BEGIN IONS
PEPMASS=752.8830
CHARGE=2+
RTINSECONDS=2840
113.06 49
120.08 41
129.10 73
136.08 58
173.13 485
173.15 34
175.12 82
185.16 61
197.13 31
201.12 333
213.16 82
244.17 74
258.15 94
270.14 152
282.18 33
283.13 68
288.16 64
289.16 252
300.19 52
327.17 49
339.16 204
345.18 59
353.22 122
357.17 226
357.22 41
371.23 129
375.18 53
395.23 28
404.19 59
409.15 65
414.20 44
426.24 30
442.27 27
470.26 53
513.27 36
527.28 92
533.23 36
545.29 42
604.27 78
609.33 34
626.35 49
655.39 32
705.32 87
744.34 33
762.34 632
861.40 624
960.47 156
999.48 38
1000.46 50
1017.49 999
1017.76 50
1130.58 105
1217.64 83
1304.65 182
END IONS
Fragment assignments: y1 +R 175.12, y2 +N 289.16, y3 +D 404.19, y4 +E 533.23, y5 +A 604.27, y6 +T 705.32, y7 +G 762.34, y8 +V 861.40, y9 +V 960.47, y10 +G 1017.49, y11 +I 1130.58, y13 +SS 1304.65, b2 +SI 201.12, b3 +S 288.16, b4 +S 375.18, b6 +IG 545.29, y10-18 999.48, y10-17 1000.46, b3-18 270.14, b5-18 470.26, b6-18 527.28, b7-18 626.35, a2 173.13, int SIG 258.15, int SSIG 345.18
First choice: SISSIGVVGTAEDNR - confident
Mods: none
Elemental formula: C61H105N19O25
Monoisotopic mass: 1503.7529 Da
Precursor error: -1.0 ppm
Bond coverage: 13 of 14
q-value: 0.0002

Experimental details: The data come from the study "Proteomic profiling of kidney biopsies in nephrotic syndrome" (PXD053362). The material is from Homo sapiens. Sample details: material: laser-microdissected kidney biopsy tissue (FFPE); clinical group: idiopathic nephrotic syndrome. Proteolysis: trypsin. Which instrument and fragmentation? Orbitrap Exploris 480 and HCD.